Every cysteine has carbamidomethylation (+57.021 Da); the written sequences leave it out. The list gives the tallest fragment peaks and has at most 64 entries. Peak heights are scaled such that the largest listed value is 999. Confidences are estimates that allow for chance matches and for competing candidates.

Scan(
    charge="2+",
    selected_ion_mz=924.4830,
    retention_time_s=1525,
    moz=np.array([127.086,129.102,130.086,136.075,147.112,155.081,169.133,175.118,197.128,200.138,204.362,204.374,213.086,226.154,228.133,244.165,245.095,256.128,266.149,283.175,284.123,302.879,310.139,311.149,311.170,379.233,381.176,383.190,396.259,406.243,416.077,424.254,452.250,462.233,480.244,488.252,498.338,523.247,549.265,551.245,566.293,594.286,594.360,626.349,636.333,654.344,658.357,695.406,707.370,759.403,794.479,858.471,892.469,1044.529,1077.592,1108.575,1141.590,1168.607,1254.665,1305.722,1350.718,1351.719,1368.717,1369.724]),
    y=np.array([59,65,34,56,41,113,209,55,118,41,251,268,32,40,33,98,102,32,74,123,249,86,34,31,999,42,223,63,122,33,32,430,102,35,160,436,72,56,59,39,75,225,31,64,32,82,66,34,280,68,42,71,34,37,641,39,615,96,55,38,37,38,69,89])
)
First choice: (+26)-AGEPVNIPADVTGLPM(ox)PK, 0.80 / (+26)-AGEPVNIPADVTGLP(ox)MPK, 0.10
Localization is not certain.
From protein: Titin (Ttn, A2ASS6) | Protein's organism: Mus musculus
Matched peaks (first sequence):
- a2, 127.086
- y1-H2O, 129.102
- y1-NH3, 130.086
- y1, 147.112
- b2, 155.081
- y2-H2O, 226.154
- y2, 244.165
- a3, 256.128
- b3, 284.123
- int PVN, 311.170
- b4, 381.176
- int GEPV, 383.190
- y4-CH4SO, 424.254
- a5, 452.250
- b5-H2O, 462.233
- b5, 480.244
- y4, 488.252
- a6, 566.293
- b6, 594.286
- y6-CH4SO, 594.360
- y6, 658.357
- y7-CH4SO, 695.406
- b7, 707.370
- y7, 759.403
- y8-CH4SO, 794.479
- y8, 858.471
- y10, 1044.529
- y11-CH4SO, 1077.592
- y11, 1141.590
- y12, 1254.665
- y13, 1368.717
- y13 isotope, 1369.724

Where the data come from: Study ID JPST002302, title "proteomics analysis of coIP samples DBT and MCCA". Species sampled: Mus musculus. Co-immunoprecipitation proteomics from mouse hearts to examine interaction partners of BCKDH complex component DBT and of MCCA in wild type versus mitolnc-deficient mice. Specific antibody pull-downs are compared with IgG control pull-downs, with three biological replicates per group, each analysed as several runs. Recorded for this sample: genotype: wild type; treatment: anti-MCCA antibody pull-down. Digestion: trypsin. Fragment spectra were generated by HCD and measured on Q Exactive.